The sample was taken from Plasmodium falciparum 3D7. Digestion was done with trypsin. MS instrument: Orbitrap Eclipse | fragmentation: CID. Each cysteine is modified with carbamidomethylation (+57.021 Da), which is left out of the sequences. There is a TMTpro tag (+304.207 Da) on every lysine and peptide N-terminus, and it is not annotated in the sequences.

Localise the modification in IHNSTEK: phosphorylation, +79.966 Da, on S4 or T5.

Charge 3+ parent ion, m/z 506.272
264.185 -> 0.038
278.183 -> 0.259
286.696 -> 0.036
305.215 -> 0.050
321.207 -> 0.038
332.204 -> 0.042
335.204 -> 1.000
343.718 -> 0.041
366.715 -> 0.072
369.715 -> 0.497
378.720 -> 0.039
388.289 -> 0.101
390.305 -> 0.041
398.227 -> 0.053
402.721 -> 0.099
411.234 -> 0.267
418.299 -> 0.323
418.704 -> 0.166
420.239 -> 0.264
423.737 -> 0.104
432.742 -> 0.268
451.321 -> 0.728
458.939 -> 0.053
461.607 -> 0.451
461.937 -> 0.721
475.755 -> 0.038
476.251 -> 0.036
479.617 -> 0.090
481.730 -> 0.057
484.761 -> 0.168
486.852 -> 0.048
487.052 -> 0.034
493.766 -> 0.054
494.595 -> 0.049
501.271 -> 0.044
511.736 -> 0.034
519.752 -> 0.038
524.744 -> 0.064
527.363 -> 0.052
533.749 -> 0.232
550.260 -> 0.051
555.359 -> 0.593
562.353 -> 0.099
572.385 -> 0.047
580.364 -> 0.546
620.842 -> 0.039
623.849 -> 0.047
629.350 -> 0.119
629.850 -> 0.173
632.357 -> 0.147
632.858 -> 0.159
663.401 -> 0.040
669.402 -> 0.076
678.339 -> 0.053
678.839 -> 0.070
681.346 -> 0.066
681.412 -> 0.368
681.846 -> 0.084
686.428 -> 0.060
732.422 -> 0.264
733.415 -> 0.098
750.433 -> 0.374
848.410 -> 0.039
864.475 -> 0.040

It is S4, and not T5, that fits b(4)^2 at 418.704 and y(3) at 681.412. The site is S4, that is, IHNS[Phospho]TEK.

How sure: 98%
Annotated peaks: 278.18 [b(2)^2], 305.22 [cleaved tag], 332.20 [y(3)-H2O^2], 335.20 [b(3)^2], 369.72 [b(4)-H3PO4^2], 390.31 [a(1)], 418.30 [b(1)], 418.70 [b(4)^2], 420.24 [b(5)-H3PO4^2], 432.74 [y(5)-H3PO4^2], 451.32 [y(1)], 481.73 [y(5)^2], 484.76 [b(6)-H3PO4^2], 501.27 [y(6)-H3PO4^2], 524.74 [b(6)-H2O^2], 527.36 [a(2)], 533.75 [b(6)^2], 550.26 [y(6)^2], 555.36 [b(2)], 562.35 [y(2)-H2O], 580.36 [y(2)], 663.40 [y(3)-H2O], 669.40 [b(3)], 681.41 [y(3)], 750.43 [y(4)-H3PO4], 848.41 [y(4)], 864.48 [y(5)-H3PO4]